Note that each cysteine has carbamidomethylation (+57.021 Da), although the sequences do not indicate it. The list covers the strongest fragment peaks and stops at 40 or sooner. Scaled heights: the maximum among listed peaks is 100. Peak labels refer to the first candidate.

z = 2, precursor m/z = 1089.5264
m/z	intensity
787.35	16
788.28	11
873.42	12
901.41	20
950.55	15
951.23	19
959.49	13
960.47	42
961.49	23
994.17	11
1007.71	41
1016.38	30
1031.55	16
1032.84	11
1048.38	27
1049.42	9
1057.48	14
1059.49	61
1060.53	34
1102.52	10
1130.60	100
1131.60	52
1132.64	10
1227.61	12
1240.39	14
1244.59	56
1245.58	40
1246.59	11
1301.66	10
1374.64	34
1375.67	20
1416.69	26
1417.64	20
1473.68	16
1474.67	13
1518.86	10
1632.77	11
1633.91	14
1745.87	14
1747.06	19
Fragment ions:
1048.38,y(10)
1374.64,y(13)
1473.68,y(14)
960.47,b(8)
1059.49,b(9)
1130.60,b(10)
1244.59,b(11)
1301.66,b(12)
1416.69,b(13)
1632.77,b(15)
1745.87,b(16)
873.42,b(16)++
959.49,b(18)++
787.35,b(7)-NH3
1227.61,b(11)-NH3
1031.55,a(9)
788.28,b(7)-NH3 13C
961.49,b(8) 13C
1049.42,y(10) 13C
1060.53,b(9) 13C
1131.60,b(10) 13C
1245.58,b(11) 13C
1375.67,y(13) 13C
1417.64,b(13) 13C
1474.67,y(14) 13C
1747.06,b(16) 13C
Likeliest peptide: AYGWNIVRVANGDTDLDGIE
Confidence: secure
Mods: none | Error: -0.3 ppm | Intensity explained: 75% | Cleavages seen: 11 of 19 | Taxon: Schizosaccharomyces pombe | Precursor neutral mass: 2177.038 Da | Order not fixed by the main ion series: A1-I6, T14-D15, D17-G18, I19-E20

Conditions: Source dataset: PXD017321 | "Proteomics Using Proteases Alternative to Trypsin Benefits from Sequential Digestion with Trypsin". Organism of origin: Schizosaccharomyces pombe OY26. Recorded for this sample: strain: oy26; material: whole cell lysate; extract: in-gel digest with GluC. The digest was prepared with Glu-C. The mass spectrometer used was LTQ Orbitrap Elite, with CID as the fragmentation method. Expect fragment mass errors of up to 0.5 m/z.